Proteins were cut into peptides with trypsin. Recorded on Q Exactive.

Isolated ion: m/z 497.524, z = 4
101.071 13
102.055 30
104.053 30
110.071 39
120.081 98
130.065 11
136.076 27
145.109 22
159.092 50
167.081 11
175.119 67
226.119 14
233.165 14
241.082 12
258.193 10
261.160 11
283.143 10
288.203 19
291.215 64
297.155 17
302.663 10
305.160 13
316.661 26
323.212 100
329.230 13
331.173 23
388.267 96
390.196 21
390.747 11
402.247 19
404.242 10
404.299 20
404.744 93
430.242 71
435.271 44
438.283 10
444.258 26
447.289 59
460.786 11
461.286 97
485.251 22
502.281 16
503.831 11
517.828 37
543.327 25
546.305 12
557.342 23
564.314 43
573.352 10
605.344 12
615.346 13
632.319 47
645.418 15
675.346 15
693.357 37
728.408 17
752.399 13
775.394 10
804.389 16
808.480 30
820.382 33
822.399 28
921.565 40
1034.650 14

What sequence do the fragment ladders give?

The 4+ precursor ion, m/z 497.524, has neutral mass 1986.067 Da.

From the C-terminus, the y series, with water plus one proton (19.018) as its origin:
y1 175.119: +156.101 = R
y2 288.203: +113.084 = L/I
y3 435.271: +147.068 = F
y4 564.314: +129.043 = E
y5 693.357: +129.043 = E
y6 822.399: +129.042 = E
From the final y ion to the whole peptide (MH+): 1164.68 = an unread stretch

b ladder, read from the N-terminal end, beginning with a proton (1.007):
b1 258.193: +257.186 = L/I with the terminal +144.10
b3 645.418: +387.225 = a gap that may be D + K(+144.10) (this step gives no order)
b4 808.480: +163.062 = Y
b5 921.565: +113.085 = L/I
b6 1034.650: +113.085 = L/I

Across the two ladders, b 1034.650 to the complement of y 822.399: 131.03 = M

Result: (+144.10)-L[387.225 Da]YLLMEEEFLR, incomplete where a mass is shown. Each L may be isoleucine.

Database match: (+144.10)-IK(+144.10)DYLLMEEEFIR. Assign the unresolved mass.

The gap of 387.225 is K(+144.10)D, calculated 387.224.
The whole peptide comes to 1986.074 Da, against 1986.067 measured.

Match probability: 0.99
Peak labels:
imm(E) 102.055
imm(M) 104.053
imm(F) 120.081
imm(Y) 136.076
tag ion 145.109
y1 175.119
internal FI-CO 233.165
b1 258.193
internal FI 261.160
y2 288.203
b3++ 323.212
b4++ 404.744
y3 435.271
b5++ 461.286
b6++ 517.828
y4-H2O 546.305
y4 564.314
b3 645.418
y5-H2O 675.346
y5 693.357
y6-H2O 804.389
b4 808.480
y6 822.399
b5 921.565
b6 1034.650